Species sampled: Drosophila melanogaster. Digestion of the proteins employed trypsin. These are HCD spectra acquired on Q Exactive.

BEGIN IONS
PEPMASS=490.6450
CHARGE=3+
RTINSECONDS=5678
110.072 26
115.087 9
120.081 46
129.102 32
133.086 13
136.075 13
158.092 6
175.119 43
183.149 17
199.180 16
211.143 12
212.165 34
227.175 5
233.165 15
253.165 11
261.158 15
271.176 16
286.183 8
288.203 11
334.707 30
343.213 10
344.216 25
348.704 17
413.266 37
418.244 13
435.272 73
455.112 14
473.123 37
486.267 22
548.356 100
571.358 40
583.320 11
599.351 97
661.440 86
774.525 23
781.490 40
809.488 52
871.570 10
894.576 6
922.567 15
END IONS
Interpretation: LRESLPLLIFLR (prob. 0.99)
Molecular formula: C70H120N18O16 | Calculated mass: 1468.9130 Da | Intensity explained: 73% | From protein: Small ribosomal subunit protein eS4 (RpS4, P41042) | Protein's organism: Drosophila melanogaster | Observed mass: 1468.913 Da
Ions assigned:
mz,ion
175.119,y1
288.203,y2
435.272,y3
548.356,y4
661.440,y5
774.525,y6
871.570,y7
486.267,b4
599.351,b5
348.704,b6 2+
809.488,b7
922.567,b8
158.092,y1-NH3
271.176,y2-NH3
418.244,y3-NH3
253.165,b2-NH3
571.358,a5
781.490,a7
894.576,a8
183.149,internal-LP-CO
199.180,internal-LL-CO
211.143,internal-LP
227.175,internal-LL
233.165,internal-IF-CO
261.158,internal-IF
120.081,immonium F